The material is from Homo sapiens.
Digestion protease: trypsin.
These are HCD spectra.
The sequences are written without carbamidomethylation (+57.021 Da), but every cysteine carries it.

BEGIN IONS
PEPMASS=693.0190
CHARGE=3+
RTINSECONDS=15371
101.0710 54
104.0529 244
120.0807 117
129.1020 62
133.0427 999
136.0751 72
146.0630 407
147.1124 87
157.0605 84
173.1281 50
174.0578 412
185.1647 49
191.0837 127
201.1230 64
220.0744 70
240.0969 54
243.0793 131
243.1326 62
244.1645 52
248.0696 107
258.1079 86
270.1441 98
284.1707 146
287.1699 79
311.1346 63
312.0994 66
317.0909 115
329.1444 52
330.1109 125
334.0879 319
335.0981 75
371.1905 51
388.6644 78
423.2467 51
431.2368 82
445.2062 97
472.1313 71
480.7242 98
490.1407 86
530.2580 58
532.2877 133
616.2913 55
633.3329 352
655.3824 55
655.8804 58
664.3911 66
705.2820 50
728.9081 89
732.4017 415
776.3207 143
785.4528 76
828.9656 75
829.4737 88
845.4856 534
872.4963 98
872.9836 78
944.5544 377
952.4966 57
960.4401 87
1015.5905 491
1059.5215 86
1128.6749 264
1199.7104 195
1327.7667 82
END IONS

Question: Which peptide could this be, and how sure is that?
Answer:
1) [Acetyl]-MCSSLEQALAVLVTTFHK (0.99)

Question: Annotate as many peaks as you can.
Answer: 101.0710 is Imm-Q, 104.0529 is Imm-M, 120.0807 is Imm-F, 129.1020 is y1-18, 133.0427 is Imm-C(cam), 146.0630 is a1, 147.1124 is y1, 173.1281 is internal SL-28, 174.0578 is b1, 201.1230 is internal SL, 220.0744 is internal CS-28, 240.0969 is internal EQ-18, 243.1326 is internal LE, 248.0696 is internal CS, 258.1079 is internal EQ, 284.1707 is y2, 311.1346 is internal EQA-18, 317.0909 is internal CSS-18, 329.1444 is internal EQA, 334.0879 is b2, 335.0981 is internal CSS, 371.1905 is internal LEQ, 423.2467 is y7^2, 431.2368 is y3, 490.1407 is b4-18, 532.2877 is y4, 633.3329 is y5, 655.3824 is y12-18^2, 655.8804 is y12-17^2, 664.3911 is y12^2, 728.9081 is y13^2, 732.4017 is y6, 785.4528 is y14^2, 828.9656 is y15^2, 829.4737 is y15^2 iso1, 845.4856 is y7, 944.5544 is y8, 952.4966 is y17^2, 1015.5905 is y9, 1128.6749 is y10, 1199.7104 is y11, 1327.7667 is y12

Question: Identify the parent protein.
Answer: Protein S100-A2 (S100A2, P29034), residues 2 to 19.

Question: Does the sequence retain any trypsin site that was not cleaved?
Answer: Zero missed sites.

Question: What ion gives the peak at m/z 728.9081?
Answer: The ion y13^2 accounts for m/z 728.9081: the last 13 residues (EQALAVLVTTFHK), charge 2+.